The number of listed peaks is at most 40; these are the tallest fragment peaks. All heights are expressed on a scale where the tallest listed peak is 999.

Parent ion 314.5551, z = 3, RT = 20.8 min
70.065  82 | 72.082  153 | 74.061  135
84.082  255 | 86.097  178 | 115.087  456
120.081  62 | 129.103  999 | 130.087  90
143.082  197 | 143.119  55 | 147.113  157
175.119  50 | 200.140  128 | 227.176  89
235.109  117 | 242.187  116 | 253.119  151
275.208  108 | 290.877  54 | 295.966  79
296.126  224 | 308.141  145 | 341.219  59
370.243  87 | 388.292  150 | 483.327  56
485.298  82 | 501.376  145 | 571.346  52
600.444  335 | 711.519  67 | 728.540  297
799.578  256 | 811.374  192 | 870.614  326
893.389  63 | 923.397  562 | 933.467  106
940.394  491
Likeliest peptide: AAAKVILKK (confidence 0.99)
Molecular formula: C44H84N12O10
Monoisotopic mass: 940.6433 Da
Mass error: +0.1 ppm
Explained intensity: 64%
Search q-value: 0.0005
Taxon: Homo sapiens
Neutral mass: 940.643 Da
Identified fragments:
- 147.11: y1
- 74.06: y1++
- 275.21: y2
- 388.29: y3
- 501.38: y4
- 600.44: y5
- 728.54: y6
- 799.58: y7
- 870.61: y8
- 290.88: y8+++
- 143.08: b2
- 129.10: y1-H2O
- 130.09: y1-NH3
- 711.52: y6-NH3
- 115.09: a2
- 200.14: internal AK
- 227.18: internal IL
- 242.19: internal LK
- 370.24: internal AAKV
- 72.08: imm(V)
- 84.08: imm(K-NH3)
- 86.10: imm(L/I)

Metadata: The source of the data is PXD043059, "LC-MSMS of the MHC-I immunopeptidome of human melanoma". The sample analysed here came from Homo sapiens. Conditions of this sample: extract: MHC class I immunoprecipitated peptides. No digest: the peptides were measured without adding a protease. Run on orbitrap.